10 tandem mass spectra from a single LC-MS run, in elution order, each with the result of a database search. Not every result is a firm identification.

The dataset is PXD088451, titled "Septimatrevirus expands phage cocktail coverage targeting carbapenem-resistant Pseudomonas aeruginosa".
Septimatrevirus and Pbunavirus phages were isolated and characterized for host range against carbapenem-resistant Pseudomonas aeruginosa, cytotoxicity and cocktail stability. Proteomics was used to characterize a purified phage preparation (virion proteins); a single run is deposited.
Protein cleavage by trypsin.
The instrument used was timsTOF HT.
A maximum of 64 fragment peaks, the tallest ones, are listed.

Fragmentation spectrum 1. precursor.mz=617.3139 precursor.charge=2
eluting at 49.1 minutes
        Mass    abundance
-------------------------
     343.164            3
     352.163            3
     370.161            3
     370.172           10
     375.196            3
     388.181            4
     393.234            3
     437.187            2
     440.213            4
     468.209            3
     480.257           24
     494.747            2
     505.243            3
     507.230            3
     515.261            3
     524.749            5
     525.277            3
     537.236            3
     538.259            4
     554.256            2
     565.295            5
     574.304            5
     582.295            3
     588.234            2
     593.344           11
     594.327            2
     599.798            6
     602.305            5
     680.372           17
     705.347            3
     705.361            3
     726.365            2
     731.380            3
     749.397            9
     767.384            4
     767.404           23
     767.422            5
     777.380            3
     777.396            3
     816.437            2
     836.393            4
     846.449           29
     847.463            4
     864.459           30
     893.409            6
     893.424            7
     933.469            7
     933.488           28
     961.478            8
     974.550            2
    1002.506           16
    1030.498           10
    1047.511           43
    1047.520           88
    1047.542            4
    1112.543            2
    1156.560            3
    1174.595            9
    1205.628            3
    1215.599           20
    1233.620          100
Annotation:
- 480.257: y4
- 593.344: y5
- 680.372: y6
- 767.404: y7
- 864.459: y8
- 933.488: y9
- 1047.520: y10
- 370.172: b4
- 554.256: b6
- 749.397: y7-H2O
- 846.449: y8-H2O
- 1030.498: y10-NH3
- 515.261: y10-H2O++
- 352.163: b4-H2O
- 537.236: b6-NH3
- 1233.620: precursor
ID: SVNS(-h2o)PSSISFAR (70%); SVNSPS(-h2o)SISFAR (20%)
The fragments leave the site open.
Protein match: Uncharacterized protein (A0A6M4B9K2)
Protein positions: 45-56

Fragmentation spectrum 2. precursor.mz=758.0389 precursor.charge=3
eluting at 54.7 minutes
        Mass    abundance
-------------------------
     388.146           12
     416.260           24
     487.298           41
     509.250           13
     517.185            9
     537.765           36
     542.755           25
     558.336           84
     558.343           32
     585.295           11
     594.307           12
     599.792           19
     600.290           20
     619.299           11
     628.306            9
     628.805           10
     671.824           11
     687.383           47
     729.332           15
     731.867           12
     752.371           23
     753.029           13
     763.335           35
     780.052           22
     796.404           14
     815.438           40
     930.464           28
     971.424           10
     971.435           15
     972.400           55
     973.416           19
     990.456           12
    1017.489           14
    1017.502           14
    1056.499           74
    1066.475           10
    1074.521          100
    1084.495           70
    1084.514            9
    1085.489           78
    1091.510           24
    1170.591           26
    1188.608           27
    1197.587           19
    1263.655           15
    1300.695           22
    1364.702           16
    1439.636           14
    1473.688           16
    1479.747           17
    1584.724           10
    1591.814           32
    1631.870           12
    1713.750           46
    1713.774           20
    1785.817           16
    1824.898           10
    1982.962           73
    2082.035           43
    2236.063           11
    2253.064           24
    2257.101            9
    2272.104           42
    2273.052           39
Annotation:
- 416.260: y3
- 487.298: y4
- 558.336: y5
- 687.383: y6
- 815.438: y7
- 930.464: y8
- 1017.502: y9
- 509.250: y9++
- 1074.521: y10
- 537.765: y10++
- 594.307: y11++
- 1300.695: y12
- 972.400: b8
- 1085.489: b9
- 599.792: b10++
- 628.306: b11++
- 671.824: b12++
- 729.332: b13++
- 1785.817: b16
- 1056.499: y10-H2O
- 1170.591: y11-NH3
- 585.295: y11-H2O++
- 619.299: b11-H2O++
- 1439.636: b13-H2O
- 752.371: precursor-NH3+++
- 388.146: GSDQ internal
- 600.290: b10++ iso1
- 628.805: b11++ iso1
ID: VYVHDENN(deam)LIGSDQEAAQLR (75%); VYVHDEN(deam)NLIGSDQEAAQLR (20%)
The fragments leave the site open.

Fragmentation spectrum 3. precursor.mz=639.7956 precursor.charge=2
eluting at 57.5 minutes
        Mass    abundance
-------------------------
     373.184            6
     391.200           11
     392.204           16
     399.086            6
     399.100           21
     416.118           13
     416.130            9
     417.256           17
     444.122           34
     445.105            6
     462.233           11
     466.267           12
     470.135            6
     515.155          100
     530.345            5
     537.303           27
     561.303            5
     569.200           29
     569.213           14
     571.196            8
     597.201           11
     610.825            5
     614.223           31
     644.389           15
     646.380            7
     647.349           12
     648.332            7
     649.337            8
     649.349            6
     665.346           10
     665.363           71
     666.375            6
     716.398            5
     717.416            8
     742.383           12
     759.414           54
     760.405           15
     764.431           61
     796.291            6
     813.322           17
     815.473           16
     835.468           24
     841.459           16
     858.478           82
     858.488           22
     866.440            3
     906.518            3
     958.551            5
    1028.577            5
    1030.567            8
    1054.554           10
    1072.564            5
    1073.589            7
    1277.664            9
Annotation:
- 466.267: y4
- 537.303: y5
- 665.363: y6
- 764.431: y7
- 835.468: y8
- 444.122: b4
- 515.155: b5
- 614.223: b6
- 813.322: b8
- 648.332: y6-NH3
- 597.201: b6-NH3
- 796.291: b8-NH3
- 391.200: AYVG internal
- 462.233: VQAY internal
ID: C(cam)DAN(-nh3)AVQAYVGK (40%); none of these (60%)

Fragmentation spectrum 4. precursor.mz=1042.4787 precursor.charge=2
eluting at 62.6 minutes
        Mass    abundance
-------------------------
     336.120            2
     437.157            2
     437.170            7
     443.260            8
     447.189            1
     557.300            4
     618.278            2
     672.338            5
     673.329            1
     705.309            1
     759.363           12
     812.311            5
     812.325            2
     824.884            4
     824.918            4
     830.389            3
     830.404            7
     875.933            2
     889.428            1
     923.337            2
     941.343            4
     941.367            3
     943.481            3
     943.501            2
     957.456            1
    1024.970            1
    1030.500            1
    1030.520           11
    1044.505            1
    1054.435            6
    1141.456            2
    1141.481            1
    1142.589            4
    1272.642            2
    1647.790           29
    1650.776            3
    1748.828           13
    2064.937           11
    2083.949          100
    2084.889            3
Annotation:
- 443.260: y4
- 557.300: y5
- 672.338: y6
- 759.363: y7
- 830.404: y8
- 943.481: y9
- 1030.520: y10
- 1272.642: y12
- 1647.790: y15
- 1748.828: y16
- 336.120: b3
- 437.170: b4
- 812.311: b7
- 941.343: b8
- 1054.435: b9
- 1141.481: b10
- 923.337: b8-H2O
- 2083.949: precursor
- 618.278: PDYEI internal
- 705.309: PDYEIS internal
ID: DGYTPDYEISLASN(deam)NPQAK (85%); DGYTPDYEISLASNN(deam)PQAK (10%)
The fragments leave the site open.
Modified residues: deamidation on N14
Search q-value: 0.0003
Protein match: Tail fiber protein (A0A6M4B7C7)
Protein positions: 56-74

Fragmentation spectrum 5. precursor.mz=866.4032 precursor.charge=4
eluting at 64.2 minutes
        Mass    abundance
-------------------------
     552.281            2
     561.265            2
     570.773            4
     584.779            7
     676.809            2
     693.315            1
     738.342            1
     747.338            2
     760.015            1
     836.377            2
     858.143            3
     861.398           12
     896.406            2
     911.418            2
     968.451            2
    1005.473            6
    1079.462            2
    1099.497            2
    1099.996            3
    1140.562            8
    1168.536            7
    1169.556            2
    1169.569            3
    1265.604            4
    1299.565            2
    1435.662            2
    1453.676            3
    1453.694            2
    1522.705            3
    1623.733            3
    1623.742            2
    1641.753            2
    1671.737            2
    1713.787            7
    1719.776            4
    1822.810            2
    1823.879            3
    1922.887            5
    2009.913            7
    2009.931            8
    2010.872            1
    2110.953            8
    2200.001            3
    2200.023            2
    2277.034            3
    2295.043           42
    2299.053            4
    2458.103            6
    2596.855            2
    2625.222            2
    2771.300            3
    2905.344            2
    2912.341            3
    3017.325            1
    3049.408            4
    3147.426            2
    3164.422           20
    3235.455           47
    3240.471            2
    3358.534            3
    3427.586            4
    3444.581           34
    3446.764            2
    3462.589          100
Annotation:
- 552.281: y4
- 738.342: y6
- 896.406: y8
- 1435.662: y13
- 911.418: y17++
- 1922.887: y18
- 2009.913: y19
- 2110.953: y20
- 1099.497: y21++
- 2295.043: y22
- 2458.103: y23
- 2771.300: y25
- 3049.408: y27
- 3164.422: y28
- 3235.455: y29
- 561.265: b5
- 1005.473: b8
- 1168.536: b9
- 584.779: b9++
- 1265.604: b10
- 676.809: b11++
- 1453.676: b12
- 1641.753: b14
- 2277.034: y22-H2O
- 3147.426: y28-NH3
- 1522.705: b13-H2O
- 1623.742: b14-H2O
- 1823.879: b16-H2O
- 2009.931: b18-H2O
- 3462.589: precursor
- 1099.996: y21++ iso1
ID: NLADFMK(cam)QYPSTSTTVEGHTDSVGTDAYNQK (60%); NLADFM(cam)KQYPSTSTTVEGHTDSVGTDAYNQK (5%); none of these (35%)
The fragments leave the site open.

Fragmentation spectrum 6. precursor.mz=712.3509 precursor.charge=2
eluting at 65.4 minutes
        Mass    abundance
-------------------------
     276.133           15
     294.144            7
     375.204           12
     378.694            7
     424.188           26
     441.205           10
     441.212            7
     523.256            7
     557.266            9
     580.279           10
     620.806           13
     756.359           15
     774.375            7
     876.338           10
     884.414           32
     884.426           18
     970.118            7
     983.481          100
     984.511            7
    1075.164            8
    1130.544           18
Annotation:
- 294.144: y2
- 441.212: y3
- 756.359: b7
- 884.414: b8
- 983.481: b9
- 1130.544: b10
- 276.133: y2-H2O
- 424.188: y3-NH3
- 523.256: y4-NH3
- 557.266: b10-NH3++
- 620.806: b11-H2O++
- 375.204: QVF internal
ID: KPDNAETQVFQF (80%); none of these (20%)

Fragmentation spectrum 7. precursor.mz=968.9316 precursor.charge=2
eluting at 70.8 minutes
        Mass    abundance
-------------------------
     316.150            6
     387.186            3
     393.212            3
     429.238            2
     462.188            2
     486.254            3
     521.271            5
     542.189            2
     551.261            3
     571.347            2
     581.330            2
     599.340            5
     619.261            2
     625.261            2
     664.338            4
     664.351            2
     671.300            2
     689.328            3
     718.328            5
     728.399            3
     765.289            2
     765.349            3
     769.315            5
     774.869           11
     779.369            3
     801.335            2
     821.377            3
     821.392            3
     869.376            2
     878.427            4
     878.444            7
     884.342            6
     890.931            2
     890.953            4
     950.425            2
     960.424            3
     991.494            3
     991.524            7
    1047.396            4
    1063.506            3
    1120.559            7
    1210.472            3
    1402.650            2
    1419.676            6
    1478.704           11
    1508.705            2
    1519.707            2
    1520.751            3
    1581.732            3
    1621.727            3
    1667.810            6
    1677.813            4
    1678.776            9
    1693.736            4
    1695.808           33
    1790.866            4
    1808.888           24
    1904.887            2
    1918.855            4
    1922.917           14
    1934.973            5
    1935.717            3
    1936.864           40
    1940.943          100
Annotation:
- 462.188: y4
- 625.261: y5
- 769.315: y7
- 884.342: y8
- 1047.396: y9
- 1210.472: y10
- 1621.727: y14
- 316.150: b3
- 429.238: b4
- 486.254: b5
- 599.340: b6
- 581.330: b6-H2O
- 571.347: a6
- 960.424: precursor-NH3++
- 1936.864: precursor
ID: SLDLGLQYYDSGYDGDR (90%)
Modified residues: none
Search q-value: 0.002

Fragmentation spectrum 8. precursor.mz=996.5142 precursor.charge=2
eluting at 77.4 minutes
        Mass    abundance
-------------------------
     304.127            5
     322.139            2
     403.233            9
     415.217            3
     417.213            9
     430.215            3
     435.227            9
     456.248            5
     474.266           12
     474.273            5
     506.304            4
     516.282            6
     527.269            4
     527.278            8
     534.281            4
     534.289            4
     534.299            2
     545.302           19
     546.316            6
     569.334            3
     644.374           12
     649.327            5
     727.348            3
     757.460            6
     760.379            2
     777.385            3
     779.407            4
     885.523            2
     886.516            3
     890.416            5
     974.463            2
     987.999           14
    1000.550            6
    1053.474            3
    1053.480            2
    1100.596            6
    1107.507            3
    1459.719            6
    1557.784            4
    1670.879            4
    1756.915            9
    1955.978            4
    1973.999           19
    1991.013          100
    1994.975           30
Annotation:
- 403.233: y3
- 474.266: y4
- 545.302: y5
- 644.374: y6
- 757.460: y7
- 885.523: y8
- 1000.550: y9
- 1557.784: y14
- 779.407: y14++
- 1670.879: y15
- 322.139: b3
- 435.227: b4
- 534.289: b5
- 649.327: b6
- 777.385: b7
- 1107.507: b10
- 456.248: y4-H2O
- 304.127: b3-H2O
- 417.213: b4-H2O
- 516.282: b5-H2O
- 974.463: b9-H2O
- 506.304: a5
- 987.999: precursor-NH3++
ID: SFSIVDQNTN(deam)QLVAADLR (95%)
Modified residues: deamidation on N10
Protein match: Uncharacterized protein (A0A6M4B796)
Protein positions: 13-30

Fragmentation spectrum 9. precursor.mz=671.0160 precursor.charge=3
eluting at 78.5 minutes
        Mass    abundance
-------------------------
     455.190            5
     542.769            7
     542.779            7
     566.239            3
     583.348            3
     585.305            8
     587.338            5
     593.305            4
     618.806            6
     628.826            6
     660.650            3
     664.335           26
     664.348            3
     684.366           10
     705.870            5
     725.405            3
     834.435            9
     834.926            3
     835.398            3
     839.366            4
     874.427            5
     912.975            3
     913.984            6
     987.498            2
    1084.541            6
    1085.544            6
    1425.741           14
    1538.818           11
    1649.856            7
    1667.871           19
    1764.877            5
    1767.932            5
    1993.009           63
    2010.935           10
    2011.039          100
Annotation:
- 725.405: y6
- 987.498: y8
- 1084.541: y9
- 542.779: y9++
- 593.305: y10++
- 628.826: y11++
- 664.335: y12++
- 834.926: y15++
- 1767.932: y16
- 912.975: y17++
- 585.305: b5
- 684.366: b6
- 874.427: b16-H2O++
- 2011.039: precursor
- 1085.544: y9 iso1
ID: WGVELVAATPFN(deam)HQVDVK (90%)
Modified residues: deamidation on N12
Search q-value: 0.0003

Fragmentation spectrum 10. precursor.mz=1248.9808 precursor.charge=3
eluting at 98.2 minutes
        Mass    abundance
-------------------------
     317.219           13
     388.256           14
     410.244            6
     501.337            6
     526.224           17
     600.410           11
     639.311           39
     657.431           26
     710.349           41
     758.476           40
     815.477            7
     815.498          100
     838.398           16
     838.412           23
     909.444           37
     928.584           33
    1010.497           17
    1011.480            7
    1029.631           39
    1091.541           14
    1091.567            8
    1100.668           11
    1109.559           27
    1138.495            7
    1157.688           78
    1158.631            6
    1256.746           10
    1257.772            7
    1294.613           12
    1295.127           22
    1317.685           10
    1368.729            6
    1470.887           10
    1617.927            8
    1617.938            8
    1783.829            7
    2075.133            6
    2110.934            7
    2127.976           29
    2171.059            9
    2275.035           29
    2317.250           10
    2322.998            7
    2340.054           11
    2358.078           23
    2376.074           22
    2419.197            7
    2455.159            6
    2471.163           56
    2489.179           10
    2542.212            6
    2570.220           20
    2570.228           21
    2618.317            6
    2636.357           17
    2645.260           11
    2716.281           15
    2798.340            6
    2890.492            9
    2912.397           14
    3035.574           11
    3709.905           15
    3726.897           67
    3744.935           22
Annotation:
- 317.219: y3
- 388.256: y4
- 501.337: y5
- 600.410: y6
- 657.431: y7
- 758.476: y8
- 815.498: y9
- 928.584: y10
- 1029.631: y11
- 1100.668: y12
- 1157.688: y13
- 1256.746: y14
- 1470.887: y16
- 1617.938: y17
- 2075.133: y21
- 2317.250: y23
- 2636.357: y25
- 3035.574: y29
- 526.224: b5
- 639.311: b6
- 710.349: b7
- 838.412: b8
- 909.444: b9
- 1010.497: b10
- 1109.559: b11
- 2127.976: b19
- 2275.035: b20
- 2376.074: b21
- 2489.179: b22
- 2645.260: b24
- 2716.281: b25
- 2890.492: y28-NH3
- 1091.541: b11-H2O
- 2110.934: b19-NH3
- 2358.078: b21-H2O
- 2471.163: b22-H2O
- 2570.228: b23-H2O
- 2912.397: b27-H2O
- 3744.935: precursor
ID: NADPQLAQATVTW(diox)NQNTNQFTLVGATIGTGVLAVAK (85%); none of these (15%)
Modified residues: dioxidation on W13
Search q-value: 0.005
Protein match: Uncharacterized protein (A0A6M4B9K2)
Protein positions: 122-157